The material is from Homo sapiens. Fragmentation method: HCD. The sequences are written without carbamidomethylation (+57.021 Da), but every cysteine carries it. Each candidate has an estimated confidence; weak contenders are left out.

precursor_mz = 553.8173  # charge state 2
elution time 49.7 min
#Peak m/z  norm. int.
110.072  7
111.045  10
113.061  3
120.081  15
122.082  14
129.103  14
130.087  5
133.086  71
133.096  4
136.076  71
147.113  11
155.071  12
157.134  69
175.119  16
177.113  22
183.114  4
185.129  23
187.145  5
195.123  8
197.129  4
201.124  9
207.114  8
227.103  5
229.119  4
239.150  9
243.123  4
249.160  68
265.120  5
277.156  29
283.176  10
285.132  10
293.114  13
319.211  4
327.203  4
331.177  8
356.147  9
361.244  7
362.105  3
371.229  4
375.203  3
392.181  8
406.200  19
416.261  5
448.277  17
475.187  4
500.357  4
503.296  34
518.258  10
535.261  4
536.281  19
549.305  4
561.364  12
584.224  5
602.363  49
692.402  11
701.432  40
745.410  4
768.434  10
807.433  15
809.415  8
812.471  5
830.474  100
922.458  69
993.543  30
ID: IYEVVSLQR (confidence 0.99)
Mods: none
Formula: C50H83N13O15
Calculated monoisotopic mass: 1105.6132 Da
Precursor error: +6.2 ppm
Cleavages seen: 7 of 8
Taxon: Homo sapiens
Peak identities: y7 (830.474) | immonium Y (136.076) | a2 (249.160) | y5 (602.363) | y6 (701.432) | y4 (503.296) | y8 (993.543) | b2 (277.156) | b3 (406.200) | y1 (175.119) | internal YE (293.114) | internal SL (201.124) | internal YEV (392.181) | internal YE-CO (265.120) | y7-H2O (812.471) | y3 (416.261) | internal EV (229.119) | internal SL-H2O (183.114)